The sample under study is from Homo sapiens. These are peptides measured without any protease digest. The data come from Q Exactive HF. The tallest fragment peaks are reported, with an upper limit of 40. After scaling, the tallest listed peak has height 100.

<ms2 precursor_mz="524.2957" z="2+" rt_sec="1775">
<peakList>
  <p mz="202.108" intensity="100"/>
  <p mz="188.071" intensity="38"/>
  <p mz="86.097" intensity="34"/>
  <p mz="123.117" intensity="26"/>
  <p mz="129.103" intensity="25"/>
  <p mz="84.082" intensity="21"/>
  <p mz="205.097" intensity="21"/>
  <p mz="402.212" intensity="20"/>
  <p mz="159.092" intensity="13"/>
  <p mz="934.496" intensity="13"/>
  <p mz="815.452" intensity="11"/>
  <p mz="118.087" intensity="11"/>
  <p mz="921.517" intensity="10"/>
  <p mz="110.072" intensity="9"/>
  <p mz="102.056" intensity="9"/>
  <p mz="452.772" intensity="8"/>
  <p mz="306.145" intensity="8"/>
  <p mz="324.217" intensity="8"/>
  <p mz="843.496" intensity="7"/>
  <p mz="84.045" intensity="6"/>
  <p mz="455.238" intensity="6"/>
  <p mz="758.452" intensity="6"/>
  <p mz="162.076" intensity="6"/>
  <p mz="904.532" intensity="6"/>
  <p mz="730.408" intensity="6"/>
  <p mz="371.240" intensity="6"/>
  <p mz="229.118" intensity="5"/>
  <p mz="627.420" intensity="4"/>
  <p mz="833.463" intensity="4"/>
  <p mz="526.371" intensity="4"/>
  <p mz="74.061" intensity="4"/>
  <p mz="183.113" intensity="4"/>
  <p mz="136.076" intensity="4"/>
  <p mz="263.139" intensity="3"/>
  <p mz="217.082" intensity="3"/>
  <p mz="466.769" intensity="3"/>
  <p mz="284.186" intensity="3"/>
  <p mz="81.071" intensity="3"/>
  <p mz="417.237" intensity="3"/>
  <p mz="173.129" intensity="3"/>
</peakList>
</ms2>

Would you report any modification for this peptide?
Modifications to report: none.

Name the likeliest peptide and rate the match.
* LGKKVTDTW (confidence 99%)

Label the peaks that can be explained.
T immonium (74.061); K-NH3 immonium (84.082); L/I immonium (86.097); W immonium (159.092); y1 (205.097); y2 (306.145); b5 (526.371); b6 (627.420); b8 (843.496); y8 (934.496)

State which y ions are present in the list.
y1, y2 and y8.